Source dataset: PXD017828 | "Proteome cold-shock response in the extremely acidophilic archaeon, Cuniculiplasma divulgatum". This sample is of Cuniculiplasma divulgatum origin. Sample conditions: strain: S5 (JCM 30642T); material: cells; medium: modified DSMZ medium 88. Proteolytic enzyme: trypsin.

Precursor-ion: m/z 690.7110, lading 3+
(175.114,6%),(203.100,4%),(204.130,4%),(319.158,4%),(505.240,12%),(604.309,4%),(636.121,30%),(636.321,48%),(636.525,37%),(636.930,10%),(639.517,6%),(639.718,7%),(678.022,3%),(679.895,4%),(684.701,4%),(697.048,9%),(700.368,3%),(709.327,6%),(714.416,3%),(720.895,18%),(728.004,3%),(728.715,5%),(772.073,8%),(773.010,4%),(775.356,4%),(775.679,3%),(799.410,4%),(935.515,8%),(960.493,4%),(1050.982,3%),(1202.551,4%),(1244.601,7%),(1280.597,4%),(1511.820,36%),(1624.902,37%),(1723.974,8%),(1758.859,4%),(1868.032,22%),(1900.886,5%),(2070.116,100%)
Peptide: TTGSVIAGGLESLERPDIVR, high, 90%
PTMs: none | Formula: C88H152N26O31 | Calculated mass: 2069.1117 Da | Mass error: -0.2 ppm | Backbone bonds with an ion: 5 of 19 | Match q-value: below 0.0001 | Organism: Cuniculiplasma divulgatum
Matched peaks: 720.895 y13^2, 1511.820 y14, 1624.902 y15, 1723.974 y16, 1868.032 y18, 203.100 b2, 2070.116 prec